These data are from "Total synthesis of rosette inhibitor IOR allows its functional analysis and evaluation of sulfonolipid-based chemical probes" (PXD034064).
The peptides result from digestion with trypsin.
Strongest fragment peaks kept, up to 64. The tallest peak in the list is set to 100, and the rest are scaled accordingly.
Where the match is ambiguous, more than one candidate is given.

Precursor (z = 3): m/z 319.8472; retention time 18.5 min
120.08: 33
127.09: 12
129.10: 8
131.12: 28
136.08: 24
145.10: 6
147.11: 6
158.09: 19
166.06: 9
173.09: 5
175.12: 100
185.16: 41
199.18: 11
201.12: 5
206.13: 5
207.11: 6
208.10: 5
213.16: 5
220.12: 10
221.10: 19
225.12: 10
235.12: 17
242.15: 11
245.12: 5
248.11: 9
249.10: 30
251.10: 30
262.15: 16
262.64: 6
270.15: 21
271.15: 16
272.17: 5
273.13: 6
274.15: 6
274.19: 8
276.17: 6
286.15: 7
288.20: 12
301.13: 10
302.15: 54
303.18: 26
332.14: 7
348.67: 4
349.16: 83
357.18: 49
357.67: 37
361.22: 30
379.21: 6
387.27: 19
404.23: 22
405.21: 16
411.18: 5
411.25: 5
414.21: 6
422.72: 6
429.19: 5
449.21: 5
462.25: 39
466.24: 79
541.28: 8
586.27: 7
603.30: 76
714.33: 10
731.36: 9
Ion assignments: 136.08 Y immonium, 158.09 y1-NH3, 175.12 y1, 199.18 a2, 286.15 y2-NH3, 302.15 y4^2, 303.18 y2, 357.67 y5-NH3^2, 379.21 int(LQH), 414.21 y6-NH3^2, 422.72 y6^2, 429.19 int(QHY), 449.21 y3-NH3, 466.24 y3, 586.27 y4-NH3, 603.30 y4, 714.33 y5-NH3, 731.36 y5
Interpretation: ILQHYQR (prob. 0.99)
Formula: C43H68N14O11; Error: +0.6 ppm; Explained intensity: 40%; Cleavages seen: 6 of 6; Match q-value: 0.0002; Source protein: Protein arginine N-methyltransferase (PTSG_04292, F2U756); Precursor neutral mass: 956.520 Da; Stretches of unproven order: none